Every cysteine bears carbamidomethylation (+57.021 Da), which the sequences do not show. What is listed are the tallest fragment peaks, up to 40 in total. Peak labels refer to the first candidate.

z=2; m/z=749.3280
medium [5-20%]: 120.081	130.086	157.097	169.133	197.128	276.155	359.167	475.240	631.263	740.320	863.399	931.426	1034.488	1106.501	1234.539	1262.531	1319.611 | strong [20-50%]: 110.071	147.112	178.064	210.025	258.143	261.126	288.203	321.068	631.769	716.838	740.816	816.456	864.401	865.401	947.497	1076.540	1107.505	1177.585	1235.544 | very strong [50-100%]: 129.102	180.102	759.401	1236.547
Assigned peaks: y1 +K 147.112; y7 816.456; y8 +M 947.497; y9 +E 1076.540; y10 +T 1177.585; b2 +CC 321.068; y1-18 129.102; y1-17 130.086; y11-18 1319.611; parent-18(2+) 740.320; parent-17(2+) 740.816
First choice: CCTEMSELRSPK
How sure: probable, 90%
Other contenders: nothing close
Formula: C58H100N18O22S3 | Monoisotopic mass: 1496.6422 Da | Matched intensity: 29% | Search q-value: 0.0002 | Residues the ladder does not order: S6-P11

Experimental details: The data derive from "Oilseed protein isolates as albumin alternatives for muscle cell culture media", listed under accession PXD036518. Conditions of this sample: organism: Glycine max; material: soybean protein isolate; extract: alkaline extraction, acid precipitation, soluble at pH 7.2, ultrafiltration 3 kDa. Digested with trypsin. The spectra come from Orbitrap Exploris 480, and fragmentation was by HCD.